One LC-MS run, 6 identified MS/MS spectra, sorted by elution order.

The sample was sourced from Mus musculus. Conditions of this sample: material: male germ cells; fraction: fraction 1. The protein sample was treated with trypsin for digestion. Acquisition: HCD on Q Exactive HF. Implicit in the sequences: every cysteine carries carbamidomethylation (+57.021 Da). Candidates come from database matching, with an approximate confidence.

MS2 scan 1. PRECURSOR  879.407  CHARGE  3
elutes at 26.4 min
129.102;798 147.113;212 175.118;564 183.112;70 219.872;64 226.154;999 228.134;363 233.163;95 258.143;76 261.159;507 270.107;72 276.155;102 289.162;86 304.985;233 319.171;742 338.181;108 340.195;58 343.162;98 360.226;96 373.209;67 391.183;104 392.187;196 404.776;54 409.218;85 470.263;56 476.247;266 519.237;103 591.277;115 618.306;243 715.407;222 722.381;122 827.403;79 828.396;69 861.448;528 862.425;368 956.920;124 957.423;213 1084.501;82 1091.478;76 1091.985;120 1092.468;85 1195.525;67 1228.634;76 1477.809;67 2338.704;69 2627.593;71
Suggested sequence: INPKPGDPCSDQLQEQHVDSQNK at M+2, very likely
Annotation:
129.102;798(y1-H2O) 147.113;212(y1) 175.118;564(unassigned) 183.112;70(unassigned) 219.872;64(unassigned) 226.154;999(unassigned) 228.134;363(b2) 233.163;95(unassigned) 258.143;76(unassigned) 261.159;507(y2) 270.107;72(int PGD) 276.155;102(unassigned) 289.162;86(unassigned) 304.985;233(unassigned) 319.171;742(unassigned) 338.181;108(unassigned) 340.195;58(unassigned) 343.162;98(unassigned) 360.226;96(unassigned) 373.209;67(unassigned) 391.183;104(unassigned) 392.187;196(unassigned) 404.776;54(unassigned) 409.218;85(unassigned) 470.263;56(unassigned) 476.247;266(y4) 519.237;103(unassigned) 591.277;115(y5) 618.306;243(unassigned) 715.407;222(unassigned) 722.381;122(b7) 827.403;79(y7) 828.396;69(y14 2+) 861.448;528(unassigned) 862.425;368(unassigned) 956.920;124(y16 2+) 957.423;213(y16 2+ 13C) 1084.501;82(y9) 1091.478;76(y19 2+) 1091.985;120(y19 2+ 13C) 1092.468;85(unassigned) 1195.525;67(y10-NH3) 1228.634;76(unassigned) 1477.809;67(unassigned) 2338.704;69(unassigned) 2627.593;71(unassigned)

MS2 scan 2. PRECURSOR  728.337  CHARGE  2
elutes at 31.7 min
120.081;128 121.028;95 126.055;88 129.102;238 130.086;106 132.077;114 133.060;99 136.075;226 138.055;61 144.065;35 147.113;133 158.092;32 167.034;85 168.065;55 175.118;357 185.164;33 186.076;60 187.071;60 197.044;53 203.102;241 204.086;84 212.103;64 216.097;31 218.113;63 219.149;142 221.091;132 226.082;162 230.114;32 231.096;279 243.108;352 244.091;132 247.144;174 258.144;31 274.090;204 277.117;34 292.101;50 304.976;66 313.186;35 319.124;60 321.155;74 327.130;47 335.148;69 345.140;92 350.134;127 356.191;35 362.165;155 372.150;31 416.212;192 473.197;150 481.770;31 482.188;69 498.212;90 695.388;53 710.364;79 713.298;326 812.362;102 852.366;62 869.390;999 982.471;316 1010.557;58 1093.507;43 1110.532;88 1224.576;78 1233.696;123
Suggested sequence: TENQIGVSQYCR at M+1, near certain
Annotation:
120.081;128(unassigned) 121.028;95(unassigned) 126.055;88(unassigned) 129.102;238(unassigned) 130.086;106(unassigned) 132.077;114(unassigned) 133.060;99(unassigned) 136.075;226(immonium Y) 138.055;61(unassigned) 144.065;35(unassigned) 147.113;133(unassigned) 158.092;32(y1-NH3) 167.034;85(unassigned) 168.065;55(unassigned) 175.118;357(y1) 185.164;33(unassigned) 186.076;60(unassigned) 187.071;60(unassigned) 197.044;53(unassigned) 203.102;241(a2) 204.086;84(unassigned) 212.103;64(unassigned) 216.097;31(int SQ) 218.113;63(unassigned) 219.149;142(unassigned) 221.091;132(unassigned) 226.082;162(int EN-H2O) 230.114;32(unassigned) 231.096;279(b2) 243.108;352(int NQ) 244.091;132(int EN) 247.144;174(unassigned) 258.144;31(unassigned) 274.090;204(unassigned) 277.117;34(unassigned) 292.101;50(unassigned) 304.976;66(unassigned) 313.186;35(unassigned) 319.124;60(unassigned) 321.155;74(unassigned) 327.130;47(b3-H2O) 335.148;69(y2) 345.140;92(b3) 350.134;127(unassigned) 356.191;35(int NQI) 362.165;155(unassigned) 372.150;31(int ENQ) 416.212;192(unassigned) 473.197;150(b4) 481.770;31(unassigned) 482.188;69(unassigned) 498.212;90(y3) 695.388;53(unassigned) 710.364;79(unassigned) 713.298;326(y5) 812.362;102(y6) 852.366;62(y7-NH3) 869.390;999(y7) 982.471;316(y8) 1010.557;58(unassigned) 1093.507;43(y9-NH3) 1110.532;88(y9) 1224.576;78(y10) 1233.696;123(unassigned)

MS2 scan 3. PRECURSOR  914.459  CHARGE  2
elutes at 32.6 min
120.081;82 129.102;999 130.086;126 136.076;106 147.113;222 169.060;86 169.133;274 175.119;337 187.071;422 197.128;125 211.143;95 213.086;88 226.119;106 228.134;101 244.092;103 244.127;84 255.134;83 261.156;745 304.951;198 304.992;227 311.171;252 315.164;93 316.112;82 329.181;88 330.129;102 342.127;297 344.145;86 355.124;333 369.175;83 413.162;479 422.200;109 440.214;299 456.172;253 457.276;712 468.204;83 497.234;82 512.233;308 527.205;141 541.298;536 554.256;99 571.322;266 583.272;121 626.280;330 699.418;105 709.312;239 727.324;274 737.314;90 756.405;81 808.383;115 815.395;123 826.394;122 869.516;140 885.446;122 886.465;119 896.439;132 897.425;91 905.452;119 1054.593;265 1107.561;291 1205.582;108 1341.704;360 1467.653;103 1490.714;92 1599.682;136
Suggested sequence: EGEGLGTEGQGIKNPVNK at M+1, near certain
Annotation:
120.081;82(unassigned) 129.102;999(y1-H2O) 130.086;126(y1-NH3) 136.076;106(unassigned) 147.113;222(y1) 169.060;86(b2-H2O) 169.133;274(unassigned) 175.119;337(unassigned) 187.071;422(b2) 197.128;125(unassigned) 211.143;95(unassigned) 213.086;88(unassigned) 226.119;106(unassigned) 228.134;101(int GLG) 244.092;103(int GEG) 244.127;84(y2-NH3) 255.134;83(unassigned) 261.156;745(y2) 304.951;198(unassigned) 304.992;227(unassigned) 311.171;252(int NPV) 315.164;93(unassigned) 316.112;82(b3) 329.181;88(int GLGT) 330.129;102(unassigned) 342.127;297(unassigned) 344.145;86(unassigned) 355.124;333(b4-H2O) 369.175;83(unassigned) 413.162;479(unassigned) 422.200;109(unassigned) 440.214;299(unassigned) 456.172;253(unassigned) 457.276;712(y4) 468.204;83(b5-H2O) 497.234;82(unassigned) 512.233;308(unassigned) 527.205;141(unassigned) 541.298;536(unassigned) 554.256;99(unassigned) 571.322;266(y5) 583.272;121(unassigned) 626.280;330(b7-H2O) 699.418;105(y6) 709.312;239(unassigned) 727.324;274(unassigned) 737.314;90(unassigned) 756.405;81(y15 2+) 808.383;115(unassigned) 815.395;123(unassigned) 826.394;122(unassigned) 869.516;140(y8) 885.446;122(unassigned) 886.465;119(unassigned) 896.439;132(unassigned) 897.425;91(unassigned) 905.452;119(parent-NH3 2+) 1054.593;265(y10) 1107.561;291(unassigned) 1205.582;108(unassigned) 1341.704;360(y13) 1467.653;103(unassigned) 1490.714;92(unassigned) 1599.682;136(unassigned)

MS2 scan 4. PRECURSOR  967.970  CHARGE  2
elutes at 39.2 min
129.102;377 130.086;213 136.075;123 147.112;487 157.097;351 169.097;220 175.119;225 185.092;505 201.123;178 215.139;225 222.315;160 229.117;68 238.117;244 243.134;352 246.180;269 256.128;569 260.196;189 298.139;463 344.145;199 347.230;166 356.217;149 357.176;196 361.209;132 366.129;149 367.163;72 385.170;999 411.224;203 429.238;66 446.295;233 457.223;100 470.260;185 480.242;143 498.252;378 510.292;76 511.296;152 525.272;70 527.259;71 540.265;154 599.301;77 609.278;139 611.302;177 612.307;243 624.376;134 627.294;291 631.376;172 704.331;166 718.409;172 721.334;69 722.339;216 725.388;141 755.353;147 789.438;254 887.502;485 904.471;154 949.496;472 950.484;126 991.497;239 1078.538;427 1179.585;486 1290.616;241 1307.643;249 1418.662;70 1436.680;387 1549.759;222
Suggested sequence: SPAELEQTSSDASGQSVIK at M+1, near certain
Annotation:
129.102;377(y1-H2O) 130.086;213(y1-NH3) 136.075;123(unassigned) 147.112;487(y1) 157.097;351(a2) 169.097;220(int PA) 175.119;225(unassigned) 185.092;505(b2) 201.123;178(unassigned) 215.139;225(int EL-CO) 222.315;160(unassigned) 229.117;68(unassigned) 238.117;244(b3-H2O) 243.134;352(int EL) 246.180;269(unassigned) 256.128;569(b3) 260.196;189(y2) 298.139;463(int PAE) 344.145;199(unassigned) 347.230;166(unassigned) 356.217;149(unassigned) 357.176;196(a4) 361.209;132(unassigned) 366.129;149(unassigned) 367.163;72(b4-H2O) 385.170;999(b4) 411.224;203(int PAEL) 429.238;66(unassigned) 446.295;233(y4) 457.223;100(unassigned) 470.260;185(a5) 480.242;143(b5-H2O) 498.252;378(b5) 510.292;76(unassigned) 511.296;152(unassigned) 525.272;70(unassigned) 527.259;71(unassigned) 540.265;154(int PAELE) 599.301;77(a6) 609.278;139(b6-H2O) 611.302;177(unassigned) 612.307;243(unassigned) 624.376;134(unassigned) 627.294;291(b6) 631.376;172(y6) 704.331;166(unassigned) 718.409;172(y7) 721.334;69(unassigned) 722.339;216(unassigned) 725.388;141(unassigned) 755.353;147(b7) 789.438;254(y8) 887.502;485(unassigned) 904.471;154(y9) 949.496;472(unassigned) 950.484;126(unassigned) 991.497;239(y10) 1078.538;427(y11) 1179.585;486(y12) 1290.616;241(y13-NH3) 1307.643;249(y13) 1418.662;70(y14-H2O) 1436.680;387(y14) 1549.759;222(y15)

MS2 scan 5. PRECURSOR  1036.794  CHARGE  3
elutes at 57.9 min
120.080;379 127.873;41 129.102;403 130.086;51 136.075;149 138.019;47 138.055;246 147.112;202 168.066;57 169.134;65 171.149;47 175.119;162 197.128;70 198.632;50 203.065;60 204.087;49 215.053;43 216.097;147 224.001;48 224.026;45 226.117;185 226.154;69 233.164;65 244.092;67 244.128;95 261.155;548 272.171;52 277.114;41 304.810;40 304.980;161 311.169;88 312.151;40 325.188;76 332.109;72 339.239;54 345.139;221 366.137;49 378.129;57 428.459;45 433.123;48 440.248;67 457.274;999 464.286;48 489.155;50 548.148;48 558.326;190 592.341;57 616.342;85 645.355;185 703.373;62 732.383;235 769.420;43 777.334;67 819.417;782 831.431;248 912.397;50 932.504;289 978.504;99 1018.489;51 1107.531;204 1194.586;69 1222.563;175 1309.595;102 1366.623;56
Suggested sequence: KPINYSQFEDSGNDSDDDFISSSTPVNK at M+2, near certain
Annotation:
120.080;379(immonium F) 127.873;41(unassigned) 129.102;403(y1-H2O) 130.086;51(y1-NH3) 136.075;149(immonium Y) 138.019;47(unassigned) 138.055;246(unassigned) 147.112;202(y1) 168.066;57(unassigned) 169.134;65(int PV-CO) 171.149;47(unassigned) 175.119;162(unassigned) 197.128;70(int PV) 198.632;50(unassigned) 203.065;60(int DS) 204.087;49(unassigned) 215.053;43(unassigned) 216.097;147(int SQ) 224.001;48(unassigned) 224.026;45(unassigned) 226.117;185(unassigned) 226.154;69(b2) 233.164;65(unassigned) 244.092;67(unassigned) 244.128;95(y2-NH3) 261.155;548(y2) 272.171;52(unassigned) 277.114;41(unassigned) 304.810;40(unassigned) 304.980;161(unassigned) 311.169;88(int PVN) 312.151;40(unassigned) 325.188;76(int PIN) 332.109;72(int EDS) 339.239;54(b3) 345.139;221(unassigned) 366.137;49(unassigned) 378.129;57(int DDF) 428.459;45(unassigned) 433.123;48(unassigned) 440.248;67(y4-NH3) 457.274;999(y4) 464.286;48(unassigned) 489.155;50(unassigned) 548.148;48(unassigned) 558.326;190(y5) 592.341;57(unassigned) 616.342;85(b5) 645.355;185(y6) 703.373;62(b6) 732.383;235(y7) 769.420;43(unassigned) 777.334;67(unassigned) 819.417;782(y8) 831.431;248(b7) 912.397;50(unassigned) 932.504;289(y9) 978.504;99(b8) 1018.489;51(unassigned) 1107.531;204(b9) 1194.586;69(y11) 1222.563;175(b10) 1309.595;102(b11) 1366.623;56(b12)

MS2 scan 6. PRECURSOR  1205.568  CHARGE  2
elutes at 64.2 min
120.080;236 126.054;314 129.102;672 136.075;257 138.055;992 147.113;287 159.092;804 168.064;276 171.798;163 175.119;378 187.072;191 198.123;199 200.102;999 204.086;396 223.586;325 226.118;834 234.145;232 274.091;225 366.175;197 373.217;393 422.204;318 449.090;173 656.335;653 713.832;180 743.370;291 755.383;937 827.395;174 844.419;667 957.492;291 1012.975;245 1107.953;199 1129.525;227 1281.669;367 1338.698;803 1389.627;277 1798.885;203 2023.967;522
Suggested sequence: AQWPQSEDEGPLNLTSGPEPTR at M+1, very likely
Annotation:
120.080;236(unassigned) 126.054;314(unassigned) 129.102;672(unassigned) 136.075;257(unassigned) 138.055;992(unassigned) 147.113;287(unassigned) 159.092;804(immonium W) 168.064;276(unassigned) 171.798;163(unassigned) 175.119;378(y1) 187.072;191(int EG) 198.123;199(int PQ-CO) 200.102;999(b2) 204.086;396(unassigned) 223.586;325(unassigned) 226.118;834(int PQ) 234.145;232(unassigned) 274.091;225(unassigned) 366.175;197(unassigned) 373.217;393(y3) 422.204;318(unassigned) 449.090;173(unassigned) 656.335;653(y6) 713.832;180(unassigned) 743.370;291(y7) 755.383;937(unassigned) 827.395;174(y8-NH3) 844.419;667(y8) 957.492;291(y9) 1012.975;245(unassigned) 1107.953;199(unassigned) 1129.525;227(unassigned) 1281.669;367(y12) 1338.698;803(y13) 1389.627;277(unassigned) 1798.885;203(unassigned) 2023.967;522(y19)